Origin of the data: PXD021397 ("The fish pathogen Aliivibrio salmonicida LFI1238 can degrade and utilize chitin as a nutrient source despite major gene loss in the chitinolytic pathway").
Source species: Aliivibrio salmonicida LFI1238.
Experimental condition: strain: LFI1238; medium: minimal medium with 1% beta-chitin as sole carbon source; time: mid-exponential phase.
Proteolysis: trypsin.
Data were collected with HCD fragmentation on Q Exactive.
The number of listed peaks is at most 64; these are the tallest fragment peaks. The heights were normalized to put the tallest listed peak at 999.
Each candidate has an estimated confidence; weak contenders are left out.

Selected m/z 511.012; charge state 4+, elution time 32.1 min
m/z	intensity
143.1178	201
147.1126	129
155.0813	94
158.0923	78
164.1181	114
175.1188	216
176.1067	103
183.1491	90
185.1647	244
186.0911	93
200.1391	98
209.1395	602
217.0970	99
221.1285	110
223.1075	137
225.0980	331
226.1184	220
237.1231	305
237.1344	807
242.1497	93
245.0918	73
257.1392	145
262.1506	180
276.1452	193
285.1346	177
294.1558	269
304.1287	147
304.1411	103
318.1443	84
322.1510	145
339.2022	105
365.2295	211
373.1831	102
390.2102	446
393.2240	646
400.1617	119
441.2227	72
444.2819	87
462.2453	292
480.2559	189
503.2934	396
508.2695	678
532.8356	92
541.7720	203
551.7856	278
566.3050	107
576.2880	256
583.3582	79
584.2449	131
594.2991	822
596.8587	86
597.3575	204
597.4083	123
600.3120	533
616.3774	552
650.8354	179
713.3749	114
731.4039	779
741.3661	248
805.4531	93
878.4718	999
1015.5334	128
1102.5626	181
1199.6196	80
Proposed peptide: HVGVSNFTPSHFDLLQSR (confident, 99%)
PTMs: none
Formula: C91H137N27O27
Calculated mass: 2040.0177 Da
Intensity explained: 77%
Bonds covered: 16 of 17
Protein match: Aldo/keto reductase (VSAL_II0467, B6ER90)
Position in protein: 155-172
Protein's organism: Aliivibrio salmonicida
Observed mass: 2040.019 Da
Fragment matches:
143.1178	201	?
147.1126	129	?
155.0813	94	?
158.0923	78	y1-NH3
164.1181	114	?
175.1188	216	y1
176.1067	103	?
183.1491	90	?
185.1647	244	?
186.0911	93	?
200.1391	98	?
209.1395	602	a2
217.0970	99	?
221.1285	110	?
223.1075	137	?
225.0980	331	internal SH
226.1184	220	?
237.1231	305	?
237.1344	807	b2
242.1497	93	internal LQ
245.0918	73	?
257.1392	145	internal HF-CO
262.1506	180	y2
276.1452	193	b3-H2O
285.1346	177	internal HF
294.1558	269	b3
304.1287	147	?
304.1411	103	internal PSH-H2O
318.1443	84	?
322.1510	145	internal PSH
339.2022	105	?
365.2295	211	a4
373.1831	102	y3-NH3
390.2102	446	y3
393.2240	646	b4
400.1617	119	internal HFD
441.2227	72	?
444.2819	87	?
462.2453	292	b5-H2O
480.2559	189	b5
503.2934	396	y4
508.2695	678	y8²⁺
532.8356	92	?
541.7720	203	?
551.7856	278	y9²⁺
566.3050	107	a6
576.2880	256	b6-H2O
583.3582	79	?
584.2449	131	internal PSHFD
594.2991	822	b6
596.8587	86	?
597.3575	204	?
597.4083	123	?
600.3120	533	y10²⁺
616.3774	552	y5
650.8354	179	y11²⁺
713.3749	114	a7
731.4039	779	y6
741.3661	248	b7
805.4531	93	?
878.4718	999	y7
1015.5334	128	y8
1102.5626	181	y9
1199.6196	80	y10